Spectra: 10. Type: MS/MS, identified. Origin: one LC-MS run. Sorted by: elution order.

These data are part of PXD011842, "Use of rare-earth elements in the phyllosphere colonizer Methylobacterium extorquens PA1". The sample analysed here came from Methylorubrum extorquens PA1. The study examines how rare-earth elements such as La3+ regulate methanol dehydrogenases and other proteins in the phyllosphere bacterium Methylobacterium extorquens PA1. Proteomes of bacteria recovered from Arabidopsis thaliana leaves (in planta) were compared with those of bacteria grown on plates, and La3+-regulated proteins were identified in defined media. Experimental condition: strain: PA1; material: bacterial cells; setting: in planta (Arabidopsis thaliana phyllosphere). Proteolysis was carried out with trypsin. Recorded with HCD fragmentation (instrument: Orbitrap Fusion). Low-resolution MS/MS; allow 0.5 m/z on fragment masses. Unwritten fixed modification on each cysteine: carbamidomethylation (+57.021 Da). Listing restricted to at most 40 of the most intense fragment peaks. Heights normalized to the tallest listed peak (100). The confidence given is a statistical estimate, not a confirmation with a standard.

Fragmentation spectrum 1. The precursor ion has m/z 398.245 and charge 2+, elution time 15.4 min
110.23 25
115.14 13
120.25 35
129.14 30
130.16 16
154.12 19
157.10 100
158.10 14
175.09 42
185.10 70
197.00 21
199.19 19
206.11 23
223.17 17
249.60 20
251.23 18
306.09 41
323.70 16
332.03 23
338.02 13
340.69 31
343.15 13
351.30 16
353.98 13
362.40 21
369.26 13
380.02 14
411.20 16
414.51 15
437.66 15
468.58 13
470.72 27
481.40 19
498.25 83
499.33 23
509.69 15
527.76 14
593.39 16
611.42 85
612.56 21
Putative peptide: ALLSHVR
Certainty: 0.99
Backbone bonds with an ion: 4 of 6 | Precursor neutral mass: 794.475 Da
Peak labels: 110.23 immonium H, 157.10 a2 or y1-H2O, 175.09 y1, 185.10 b2, 249.60 y4++, 306.09 y5++, 411.20 y3, 498.25 y4, 499.33 y4 M+1, 611.42 y5, 612.56 y5 M+1

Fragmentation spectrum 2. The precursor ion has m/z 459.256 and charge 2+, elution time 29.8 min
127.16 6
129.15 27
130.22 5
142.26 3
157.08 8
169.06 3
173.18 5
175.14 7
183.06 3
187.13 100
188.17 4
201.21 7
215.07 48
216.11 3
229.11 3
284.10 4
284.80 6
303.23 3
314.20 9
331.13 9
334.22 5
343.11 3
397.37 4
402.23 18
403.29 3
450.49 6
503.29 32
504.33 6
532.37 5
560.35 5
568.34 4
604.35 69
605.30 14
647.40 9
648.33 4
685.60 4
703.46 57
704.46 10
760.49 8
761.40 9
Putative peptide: DVVTTAGVR
Certainty: 0.99
Backbone bonds with an ion: 6 of 8 | Precursor neutral mass: 916.497 Da
Peak labels: 157.08 y1-H2O, 175.14 y1, 187.13 a2, 215.07 b2, 314.20 b3, 331.13 y3, 402.23 y4, 403.29 y4 M+1, 503.29 y5, 504.33 y5 M+1, 604.35 y6, 605.30 y6 M+1, 703.46 y7, 704.46 y7 M+1

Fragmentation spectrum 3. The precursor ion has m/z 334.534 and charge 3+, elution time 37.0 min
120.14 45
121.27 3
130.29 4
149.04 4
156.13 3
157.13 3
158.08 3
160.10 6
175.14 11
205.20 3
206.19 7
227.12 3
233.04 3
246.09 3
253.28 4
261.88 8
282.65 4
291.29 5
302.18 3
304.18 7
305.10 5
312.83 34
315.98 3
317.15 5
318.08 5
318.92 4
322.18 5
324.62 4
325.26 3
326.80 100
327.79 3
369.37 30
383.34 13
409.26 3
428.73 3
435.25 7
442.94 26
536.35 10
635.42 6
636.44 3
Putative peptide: LRRPELFA
Certainty: 0.90
Backbone bonds with an ion: 3 of 7 | Precursor neutral mass: 1000.580 Da
Peak labels: 120.14 immonium F, 175.14 b4+++, 326.80 b5++, 383.34 b6++

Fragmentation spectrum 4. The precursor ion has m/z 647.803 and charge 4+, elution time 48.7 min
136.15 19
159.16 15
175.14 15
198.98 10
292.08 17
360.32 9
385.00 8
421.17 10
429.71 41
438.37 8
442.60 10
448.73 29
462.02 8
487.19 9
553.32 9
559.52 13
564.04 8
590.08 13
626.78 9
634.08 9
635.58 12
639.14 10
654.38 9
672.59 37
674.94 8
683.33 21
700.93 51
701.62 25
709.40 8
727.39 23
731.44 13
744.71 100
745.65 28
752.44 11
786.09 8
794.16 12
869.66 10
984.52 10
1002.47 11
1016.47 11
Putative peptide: YKEMYEASVSGPETFWGEHGKR
Certainty: 0.99
Backbone bonds with an ion: 11 of 21 | Organism: Methylorubrum extorquens | Precursor neutral mass: 2587.183 Da
Peak labels: 136.15 immonium Y, 159.16 immonium W, 175.14 y1, 292.08 b2, 360.32 y3, 421.17 b3, 448.73 y11+++, 559.52 y9++, 672.59 y11++, 683.33 y6, 700.93 y12++, 727.39 b13-H2O++, 744.71 y13++, 794.16 y14++, 1002.47 b8, 1016.47 y8

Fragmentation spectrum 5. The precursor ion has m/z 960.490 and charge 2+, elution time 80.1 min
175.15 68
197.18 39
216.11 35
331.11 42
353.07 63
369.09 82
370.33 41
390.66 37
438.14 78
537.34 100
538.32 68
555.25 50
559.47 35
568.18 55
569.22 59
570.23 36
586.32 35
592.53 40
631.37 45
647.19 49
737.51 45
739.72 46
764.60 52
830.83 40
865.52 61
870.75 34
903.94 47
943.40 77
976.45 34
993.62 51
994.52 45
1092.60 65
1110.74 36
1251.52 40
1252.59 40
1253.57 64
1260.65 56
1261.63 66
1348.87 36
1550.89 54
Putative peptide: ELQSDSPAVQTYEALLR
Certainty: 0.90
Backbone bonds with an ion: 6 of 16 | Precursor neutral mass: 1918.965 Da
Peak labels: 175.15 y1, 555.25 b5-H2O, 764.60 y6, 865.52 y7, 993.62 y8, 1092.60 y9, 1260.65 y11

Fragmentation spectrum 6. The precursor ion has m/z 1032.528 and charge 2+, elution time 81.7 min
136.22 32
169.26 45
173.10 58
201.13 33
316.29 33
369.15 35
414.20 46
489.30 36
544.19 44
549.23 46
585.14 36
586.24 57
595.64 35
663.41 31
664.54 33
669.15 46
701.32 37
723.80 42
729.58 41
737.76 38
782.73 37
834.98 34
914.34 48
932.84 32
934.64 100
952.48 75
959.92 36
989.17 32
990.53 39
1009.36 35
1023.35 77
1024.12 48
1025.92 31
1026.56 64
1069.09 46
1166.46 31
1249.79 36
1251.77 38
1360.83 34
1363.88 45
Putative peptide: SLQASVDNSLDAFNLWKR
Certainty: 0.90
Backbone bonds with an ion: 7 of 17 | Organism: Methylorubrum extorquens | Precursor neutral mass: 2063.041 Da
Peak labels: 173.10 a2, 201.13 b2, 489.30 y3, 586.24 b6, 701.32 b7, 932.84 y16++, 934.64 y7, 989.17 y17++, 1023.35 p-H2O++, 1249.79 y10, 1363.88 y11

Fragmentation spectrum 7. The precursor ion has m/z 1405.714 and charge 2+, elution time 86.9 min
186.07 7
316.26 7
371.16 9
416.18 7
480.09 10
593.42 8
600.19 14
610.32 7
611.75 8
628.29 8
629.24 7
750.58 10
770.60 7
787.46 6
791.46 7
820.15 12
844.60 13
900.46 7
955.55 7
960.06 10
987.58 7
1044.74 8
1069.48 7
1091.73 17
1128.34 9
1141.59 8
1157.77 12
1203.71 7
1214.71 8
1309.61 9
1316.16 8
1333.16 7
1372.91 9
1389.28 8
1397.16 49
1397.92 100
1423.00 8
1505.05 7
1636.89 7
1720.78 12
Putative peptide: QAVSEIYKGDEFASQLAEGLQQVATK
Certainty: 0.90
Backbone bonds with an ion: 6 of 25 | Organism: Methylorubrum extorquens | Precursor neutral mass: 2809.413 Da
Peak labels: 610.32 b6-H2O, 770.60 y7-NH3, 791.46 b7, 844.60 y8, 955.55 y9-H2O, 1044.74 y10, 1091.73 b10, 1157.77 y11, 1203.71 b11-NH3, 1372.91 y13, 1397.16 p-H2O++, 1636.89 b15-NH3

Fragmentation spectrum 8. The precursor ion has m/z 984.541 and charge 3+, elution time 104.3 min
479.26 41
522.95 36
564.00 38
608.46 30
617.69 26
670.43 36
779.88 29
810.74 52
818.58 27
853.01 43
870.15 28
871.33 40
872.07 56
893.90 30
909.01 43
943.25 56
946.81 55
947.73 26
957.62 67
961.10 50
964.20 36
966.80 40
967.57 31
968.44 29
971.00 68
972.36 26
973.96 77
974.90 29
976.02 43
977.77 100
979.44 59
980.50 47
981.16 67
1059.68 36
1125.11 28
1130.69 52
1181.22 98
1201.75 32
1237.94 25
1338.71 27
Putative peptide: NNIHIIDLAQTVPALHAALQAVSDTVAR
Certainty: 0.90
Backbone bonds with an ion: 9 of 27 | Organism: Methylorubrum extorquens | Precursor neutral mass: 2950.601 Da
Peak labels: 479.26 b4, 617.69 b11++, 810.74 y16++, 818.58 y8, 870.15 b25+++, 1059.68 y10, 1130.69 y11, 1201.75 y12, 1338.71 y13

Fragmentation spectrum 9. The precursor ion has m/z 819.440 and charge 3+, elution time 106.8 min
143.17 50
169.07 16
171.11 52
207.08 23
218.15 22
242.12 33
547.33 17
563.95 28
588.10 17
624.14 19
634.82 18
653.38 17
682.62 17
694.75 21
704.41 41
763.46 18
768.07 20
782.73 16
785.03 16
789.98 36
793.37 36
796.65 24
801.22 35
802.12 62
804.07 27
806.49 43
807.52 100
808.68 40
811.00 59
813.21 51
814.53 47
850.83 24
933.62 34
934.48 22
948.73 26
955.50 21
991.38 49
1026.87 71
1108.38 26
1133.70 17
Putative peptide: GLAYADGAILLHQADTTLVSLDAK
Certainty: 0.90
Backbone bonds with an ion: 8 of 23 | Precursor neutral mass: 2455.298 Da
Peak labels: 143.17 a2, 171.11 b2, 218.15 y2, 242.12 b3, 653.38 b13-H2O++, 804.07 y15-H2O++, 813.21 y15++, 933.62 y18++, 991.38 y19++, 1026.87 y20++, 1108.38 y21++, 1133.70 y11

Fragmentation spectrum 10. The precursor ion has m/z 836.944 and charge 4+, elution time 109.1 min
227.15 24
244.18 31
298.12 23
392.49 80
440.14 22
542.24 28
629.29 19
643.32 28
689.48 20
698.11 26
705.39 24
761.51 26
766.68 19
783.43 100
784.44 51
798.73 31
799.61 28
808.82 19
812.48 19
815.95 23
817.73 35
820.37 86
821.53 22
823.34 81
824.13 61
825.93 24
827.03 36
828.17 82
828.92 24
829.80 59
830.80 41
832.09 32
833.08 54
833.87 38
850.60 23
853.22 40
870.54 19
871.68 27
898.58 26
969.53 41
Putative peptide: ILVAEGTADVPVNELIALIAEEGEDPGSVQAPK
Certainty: 0.90
Backbone bonds with an ion: 11 of 32 | Precursor neutral mass: 3343.747 Da
Peak labels: 227.15 b2, 244.18 y2, 298.12 y3-NH3 or a3, 542.24 y5, 629.29 y6, 761.51 b15++, 783.43 y8, 784.44 y8 M+1, 817.73 b16++, 820.37 y16++, 870.54 b9, 898.58 y9, 969.53 b10